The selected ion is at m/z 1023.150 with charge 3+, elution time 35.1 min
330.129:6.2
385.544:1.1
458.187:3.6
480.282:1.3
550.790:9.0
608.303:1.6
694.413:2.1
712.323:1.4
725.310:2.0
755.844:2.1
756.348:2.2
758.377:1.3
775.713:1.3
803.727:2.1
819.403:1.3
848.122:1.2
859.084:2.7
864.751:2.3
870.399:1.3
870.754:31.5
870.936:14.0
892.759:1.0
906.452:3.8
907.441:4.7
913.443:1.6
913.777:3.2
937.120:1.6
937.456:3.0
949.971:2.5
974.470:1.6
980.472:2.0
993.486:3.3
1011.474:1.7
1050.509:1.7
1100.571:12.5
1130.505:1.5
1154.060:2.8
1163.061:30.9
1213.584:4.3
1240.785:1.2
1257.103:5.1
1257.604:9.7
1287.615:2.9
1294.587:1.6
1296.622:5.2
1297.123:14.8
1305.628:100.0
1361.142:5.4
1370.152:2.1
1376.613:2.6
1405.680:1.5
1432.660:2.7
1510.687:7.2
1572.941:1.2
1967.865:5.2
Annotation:
* 480.282 = y4
* 694.413 = y6 +TI
* 1100.571 = y10
* 550.790 = y10++
* 608.303 = y11++ +D
* 758.377 = y14++ +GSR
* 870.936 = y16++ +PQ
* 906.452 = y17++ +A
* 949.971 = y18++ +S
* 993.486 = y19++ +S
* 1050.509 = y20++ +N
* 1163.061 = y22++ +PQ
* 1213.584 = y23++ +T
* 1257.103 = y24++ +S
* 1305.628 = y25++ +P
* 913.443 = y26+++ +Q
* 937.120 = y27+++ +A
* 330.129 = b3 +[+42.0106]-SEA
* 458.187 = b4 +Q
* 1967.865 = b19
* 1294.587 = b25++
* 1432.660 = b27++ +YI
* 1154.060 = y22-H2O++
* 1296.622 = y25-H2O++
* 1297.123 = y25-NH3++
* 1361.142 = y26-NH3++
* 725.310 = b7-H2O
* 913.777 = y26+++ M+1
* 937.456 = y27+++ M+1
* 1257.604 = y24++ M+1
Interpretation: [+42.0106]-SEAQPSTPQNSSAPQGSRDGPHDTIYIGK (confidence 98%)
Monoisotopic mass: 3066.4279 Da; Measured neutral mass: 3066.428 Da; Stretches of unproven order: S1-E2, P8-Q9, P14-Q15, G16-R18, G20-D23, T24-I25, Y26-I27, G28-K29

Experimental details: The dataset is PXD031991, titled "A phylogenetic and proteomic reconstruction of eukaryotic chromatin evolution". Sample details: organism: Acanthamoeba castellanii; extract: acid-extracted histones. For digestion, trypsin was used. Tandem mass spectra were obtained on Orbitrap Fusion Lumos by means of CID fragmentation.